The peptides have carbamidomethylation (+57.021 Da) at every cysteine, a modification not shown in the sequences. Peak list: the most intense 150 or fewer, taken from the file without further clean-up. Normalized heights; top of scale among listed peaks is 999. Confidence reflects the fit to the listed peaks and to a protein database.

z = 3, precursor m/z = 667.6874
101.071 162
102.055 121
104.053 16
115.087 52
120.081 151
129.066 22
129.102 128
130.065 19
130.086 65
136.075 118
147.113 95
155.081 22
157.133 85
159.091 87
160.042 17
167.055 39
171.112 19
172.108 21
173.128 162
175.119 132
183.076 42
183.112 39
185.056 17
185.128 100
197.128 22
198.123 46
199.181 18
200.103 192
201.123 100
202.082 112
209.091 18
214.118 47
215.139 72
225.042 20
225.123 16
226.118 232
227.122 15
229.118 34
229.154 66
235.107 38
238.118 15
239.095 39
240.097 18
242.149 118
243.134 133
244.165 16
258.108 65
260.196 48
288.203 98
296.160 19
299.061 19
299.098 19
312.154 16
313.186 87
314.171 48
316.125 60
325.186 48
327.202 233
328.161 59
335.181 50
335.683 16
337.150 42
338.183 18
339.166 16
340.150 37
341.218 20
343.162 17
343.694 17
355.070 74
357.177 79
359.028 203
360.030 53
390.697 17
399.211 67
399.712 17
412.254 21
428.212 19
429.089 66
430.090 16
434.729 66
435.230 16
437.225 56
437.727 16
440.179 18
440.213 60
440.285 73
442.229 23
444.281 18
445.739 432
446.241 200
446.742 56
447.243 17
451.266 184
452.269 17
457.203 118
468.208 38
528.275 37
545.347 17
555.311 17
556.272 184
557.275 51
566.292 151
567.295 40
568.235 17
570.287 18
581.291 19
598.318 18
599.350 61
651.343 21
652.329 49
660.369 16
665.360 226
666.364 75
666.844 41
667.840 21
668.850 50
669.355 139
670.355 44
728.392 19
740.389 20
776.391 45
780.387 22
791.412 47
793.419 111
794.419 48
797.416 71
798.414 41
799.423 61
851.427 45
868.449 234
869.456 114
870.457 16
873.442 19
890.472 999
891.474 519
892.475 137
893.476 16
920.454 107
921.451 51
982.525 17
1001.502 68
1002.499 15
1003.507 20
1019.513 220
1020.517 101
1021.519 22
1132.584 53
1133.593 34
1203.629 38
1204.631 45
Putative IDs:
* AQQEVLQALEPQVDYLR selected as M+1 | strong
Formula: C88H142N24O29
Calculated mass: 1999.0375 Da
Explained intensity: 69%
Protein: Microtubule-actin cross-linking factor 1, isoforms 1/2/3/4/5 (MACF1, Q9UPN3)
Location: 5059-5075
Fragment annotation:
101.071 imm Q
102.055 imm E
136.075 imm Y
157.133 AL-CO internal
172.108 a2
175.119 y1
183.076 b2-NH3
185.128 AL internal
198.123 PQ-CO internal
200.103 b2
201.123 EV-CO internal
215.139 LE-CO internal
225.123 LE-H2O internal
226.118 PQ internal
227.122 PQ internal 13C
229.118 EV internal
240.097 QE-H2O internal
242.149 LQ internal
243.134 LE internal
258.108 QE internal
288.203 y2
296.160 ALE-H2O internal
313.186 LQA internal
314.171 ALE internal
325.186 PQV internal
328.161 b3
339.166 QEV-H2O internal
341.218 VLQ internal
343.162 QVD internal
357.177 QEV internal
412.254 VLQA internal
437.225 y7-NH3 2+
437.727 y7-NH3 2+ 13C
440.179 b4-NH3
440.213 PQVD internal
442.229 QALE internal
445.739 y7 2+
446.241 y7 2+ 13C
446.742 y7 2+ 13C2
447.243 y7 2+ 13C3
451.266 y3
452.269 y3 13C
457.203 b4
528.275 a5
556.272 b5
557.275 b5 13C
566.292 y4
567.295 y4 13C
651.343 b6-H2O
652.329 b6-NH3
665.360 y5
666.364 y5 13C
669.355 b6
670.355 b6 13C
776.391 y6-NH3
780.387 b7-NH3
793.419 y6
794.419 y6 13C
797.416 b7
798.414 b7 13C
851.427 b8-NH3
868.449 b8
869.456 b8 13C
870.457 b8 13C2
873.442 y7-NH3
890.472 y7
891.474 y7 13C
892.475 y7 13C2
893.476 y7 13C3
1001.502 y8-H2O
1002.499 y8-H2O 13C
1019.513 y8
1020.517 y8 13C
1021.519 y8 13C2
1203.629 y10
1204.631 y10 13C

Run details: Species of origin: Homo sapiens. Sample conditions: method: strong cation exchange fractionation; extract: strong cation exchange peptide fraction; fraction: SCX fraction 4. The peptides result from digestion with trypsin. The experiment used HCD for fragmentation.